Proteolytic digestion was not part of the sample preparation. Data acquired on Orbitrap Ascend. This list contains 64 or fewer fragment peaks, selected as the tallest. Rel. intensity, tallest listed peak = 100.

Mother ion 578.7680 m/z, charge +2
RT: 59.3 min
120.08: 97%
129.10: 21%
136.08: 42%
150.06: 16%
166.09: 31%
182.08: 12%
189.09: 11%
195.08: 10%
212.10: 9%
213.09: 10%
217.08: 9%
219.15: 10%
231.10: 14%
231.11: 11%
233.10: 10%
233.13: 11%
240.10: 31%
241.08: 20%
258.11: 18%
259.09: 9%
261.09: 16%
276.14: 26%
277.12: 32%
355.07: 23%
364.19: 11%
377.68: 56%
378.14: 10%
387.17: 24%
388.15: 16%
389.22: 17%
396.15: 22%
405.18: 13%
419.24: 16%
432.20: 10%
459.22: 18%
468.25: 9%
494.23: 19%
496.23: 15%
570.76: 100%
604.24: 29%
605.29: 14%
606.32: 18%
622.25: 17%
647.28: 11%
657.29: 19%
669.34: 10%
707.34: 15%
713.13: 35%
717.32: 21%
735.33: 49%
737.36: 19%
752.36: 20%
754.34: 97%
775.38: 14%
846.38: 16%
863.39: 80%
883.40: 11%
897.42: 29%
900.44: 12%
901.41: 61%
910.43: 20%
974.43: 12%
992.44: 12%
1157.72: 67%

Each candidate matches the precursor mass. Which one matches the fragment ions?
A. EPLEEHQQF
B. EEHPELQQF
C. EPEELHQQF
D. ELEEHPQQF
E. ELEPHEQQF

B. Ion types: b and y; matched: 5 for A, 8 for B, 5 for C, 5 for D and 5 for E.

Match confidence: confident, 99%
Fragment matches: imm. F (120.08), b7 (863.39), b6 (735.33), y2-NH3 (277.12), y1 (166.09), b5-H2O (604.24), y2-H2O (276.14), b3 (396.15), b6-H2O (717.32), b2-H2O (241.08), b5 (622.25), b8²⁺ (496.23), a6 (707.34), a2 (231.10), y3-NH3 (405.18), b8-NH3 (974.43), b3-H2O (378.14), b7²⁺ (432.20), int PELQ (468.25), b2 (259.09)
Looks chimeric with: QEFPYKSEM, 2+, precursor 579.76. Ions: y1 (150.06), b2 (258.11), y4 (494.23), y5 (657.29), y6 (754.34), y7 (901.41)